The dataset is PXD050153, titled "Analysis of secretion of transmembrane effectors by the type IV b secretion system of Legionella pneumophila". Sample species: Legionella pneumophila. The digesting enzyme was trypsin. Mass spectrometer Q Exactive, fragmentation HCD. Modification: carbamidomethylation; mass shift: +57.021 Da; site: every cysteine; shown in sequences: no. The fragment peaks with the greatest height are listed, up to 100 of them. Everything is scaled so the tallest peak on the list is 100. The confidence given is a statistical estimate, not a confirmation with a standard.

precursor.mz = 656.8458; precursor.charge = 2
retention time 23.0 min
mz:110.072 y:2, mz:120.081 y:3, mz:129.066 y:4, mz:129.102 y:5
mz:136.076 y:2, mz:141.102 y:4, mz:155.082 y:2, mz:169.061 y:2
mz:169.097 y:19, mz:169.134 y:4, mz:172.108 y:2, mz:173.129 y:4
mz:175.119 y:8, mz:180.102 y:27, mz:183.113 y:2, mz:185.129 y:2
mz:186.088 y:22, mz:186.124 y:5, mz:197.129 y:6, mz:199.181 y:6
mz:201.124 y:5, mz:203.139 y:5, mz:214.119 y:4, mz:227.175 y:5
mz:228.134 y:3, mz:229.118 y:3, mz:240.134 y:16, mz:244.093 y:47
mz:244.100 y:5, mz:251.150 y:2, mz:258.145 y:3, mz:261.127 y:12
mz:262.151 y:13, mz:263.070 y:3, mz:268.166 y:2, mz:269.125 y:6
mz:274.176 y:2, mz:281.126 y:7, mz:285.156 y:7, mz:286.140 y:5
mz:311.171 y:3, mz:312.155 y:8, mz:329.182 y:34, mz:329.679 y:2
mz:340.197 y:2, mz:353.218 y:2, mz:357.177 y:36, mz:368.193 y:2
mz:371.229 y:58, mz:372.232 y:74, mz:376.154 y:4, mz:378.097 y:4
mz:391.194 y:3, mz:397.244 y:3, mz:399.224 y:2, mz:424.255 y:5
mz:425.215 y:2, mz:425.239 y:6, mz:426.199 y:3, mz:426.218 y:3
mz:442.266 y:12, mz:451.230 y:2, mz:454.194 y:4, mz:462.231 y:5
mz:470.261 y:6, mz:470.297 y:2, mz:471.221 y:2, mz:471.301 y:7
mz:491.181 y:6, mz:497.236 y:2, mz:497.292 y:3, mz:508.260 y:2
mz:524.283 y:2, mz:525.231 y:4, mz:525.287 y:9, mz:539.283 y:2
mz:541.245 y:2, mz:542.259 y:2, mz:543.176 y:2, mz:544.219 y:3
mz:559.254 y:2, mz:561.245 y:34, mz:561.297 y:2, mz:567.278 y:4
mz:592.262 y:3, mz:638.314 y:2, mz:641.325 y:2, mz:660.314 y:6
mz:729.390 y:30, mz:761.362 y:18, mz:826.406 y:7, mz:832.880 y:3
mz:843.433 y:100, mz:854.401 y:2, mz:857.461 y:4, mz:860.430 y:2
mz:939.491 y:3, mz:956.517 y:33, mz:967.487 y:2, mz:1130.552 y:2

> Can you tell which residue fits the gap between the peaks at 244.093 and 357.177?
The gap amounts to 113.084; the matching residue is leucine or isoleucine (L/I) at residue mass 113.084.

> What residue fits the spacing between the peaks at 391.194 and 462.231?
The residue mass of alanine (A) is 71.037, which matches the gap of 71.037.

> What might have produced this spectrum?
AGDLINAPVAESR
Conf.: 0.99

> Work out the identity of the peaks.
129.066  b2+
175.119  y1+
244.093  b3+
262.151  y2+
268.166  int. APV
286.140  int. GDL
329.182  a4+
329.679  y6++
357.177  b4+
391.194  y3+
399.224  int. GDLI
442.266  a5+
462.231  y4+
470.261  b5+
561.297  y5+
567.278  b6-NH3+
638.314  b7-NH3+
641.325  y6-NH3+
729.390  y7+
826.406  y8-NH3+
843.433  y8+
939.491  y9-NH3+
956.517  y9+

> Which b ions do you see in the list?
b2, b3, b4 and b5.